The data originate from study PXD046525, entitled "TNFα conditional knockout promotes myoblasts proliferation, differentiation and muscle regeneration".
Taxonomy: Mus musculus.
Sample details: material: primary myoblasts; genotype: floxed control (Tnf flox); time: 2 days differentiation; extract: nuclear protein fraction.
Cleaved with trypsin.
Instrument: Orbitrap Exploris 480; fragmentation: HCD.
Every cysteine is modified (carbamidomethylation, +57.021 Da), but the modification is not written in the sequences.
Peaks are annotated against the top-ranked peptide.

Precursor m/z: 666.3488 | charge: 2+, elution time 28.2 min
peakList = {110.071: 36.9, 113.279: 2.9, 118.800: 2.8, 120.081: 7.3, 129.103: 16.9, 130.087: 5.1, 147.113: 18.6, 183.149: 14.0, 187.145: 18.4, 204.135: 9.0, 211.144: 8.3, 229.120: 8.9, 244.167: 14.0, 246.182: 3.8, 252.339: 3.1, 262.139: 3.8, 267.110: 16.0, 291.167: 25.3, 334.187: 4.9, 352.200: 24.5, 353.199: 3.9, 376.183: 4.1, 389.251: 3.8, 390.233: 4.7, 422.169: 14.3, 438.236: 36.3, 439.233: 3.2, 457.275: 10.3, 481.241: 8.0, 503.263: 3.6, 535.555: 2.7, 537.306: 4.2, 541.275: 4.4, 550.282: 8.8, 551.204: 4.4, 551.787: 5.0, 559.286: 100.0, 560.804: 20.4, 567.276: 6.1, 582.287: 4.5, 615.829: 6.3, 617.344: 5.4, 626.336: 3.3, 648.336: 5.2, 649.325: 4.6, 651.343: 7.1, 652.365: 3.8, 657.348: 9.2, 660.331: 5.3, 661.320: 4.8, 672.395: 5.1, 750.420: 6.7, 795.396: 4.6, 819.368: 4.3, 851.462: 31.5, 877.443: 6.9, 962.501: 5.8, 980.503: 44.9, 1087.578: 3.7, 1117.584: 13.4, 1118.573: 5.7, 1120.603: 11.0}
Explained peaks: y1 +K at 147.113 | y2 +V at 246.182 | y4 +SG at 390.233 | y5 +F at 537.306 | y6 +N at 651.343 | y7 +V at 750.420 | y8 +T at 851.462 | y9 +E at 980.503 | y10 +H at 1117.584 | y10²⁺ at 559.286 | y11²⁺ +L at 615.829 | b3 +TLH at 352.200 | b4 +E at 481.241 | b5 +T at 582.287 | b7 +VN at 795.396 | y1-H2O at 129.103 | y1-NH3 at 130.087 | y9-H2O at 962.501 | y10-H2O²⁺ at 550.282 | b3-H2O at 334.187 | a2 at 187.145 | parent-H2O²⁺ at 657.348 | int. HE at 267.110 | Imm-H at 110.071 | Imm-F at 120.081
ID: TLHETVNFSGVK
Confidence: high
Theoretical neutral mass: 1330.6881 Da | Backbone bonds with an ion: 10 of 11 | From protein: Zinc finger MYM-type protein 2 (Zmym2, Q9CU65) | Precursor neutral mass: 1330.683 Da | Residues the ladder does not order: S9-G10